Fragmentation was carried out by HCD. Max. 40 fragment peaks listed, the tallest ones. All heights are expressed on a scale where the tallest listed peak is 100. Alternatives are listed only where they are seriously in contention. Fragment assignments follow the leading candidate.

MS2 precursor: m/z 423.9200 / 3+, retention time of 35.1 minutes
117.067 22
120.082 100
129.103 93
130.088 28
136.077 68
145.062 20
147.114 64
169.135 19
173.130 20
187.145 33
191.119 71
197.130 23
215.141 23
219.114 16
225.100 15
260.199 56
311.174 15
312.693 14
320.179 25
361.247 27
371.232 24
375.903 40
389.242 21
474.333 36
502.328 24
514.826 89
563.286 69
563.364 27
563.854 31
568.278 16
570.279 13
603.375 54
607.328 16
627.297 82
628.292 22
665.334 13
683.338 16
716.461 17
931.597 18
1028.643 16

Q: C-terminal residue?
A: Residue: lysine (K).

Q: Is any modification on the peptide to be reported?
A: No reportable modification.

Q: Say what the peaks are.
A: 147.114 is y1 +K, 260.199 is y2 +L, 361.247 is y3 +T, 474.333 is y4 +L, 716.461 is y6 +EI, 931.597 is y8 +SK, 1028.643 is y9 +P, 514.826 is y9^2, 375.903 is y10^3 +P, 145.062 is b2 +SG, 683.338 is b7, 129.103 is y1-H2O, 130.088 is y1-NH3, 665.334 is b7-H2O, 117.067 is a2, 371.232 is int(KEI)

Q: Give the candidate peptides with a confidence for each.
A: SGPPSKEILTLK (fairly high, 90%)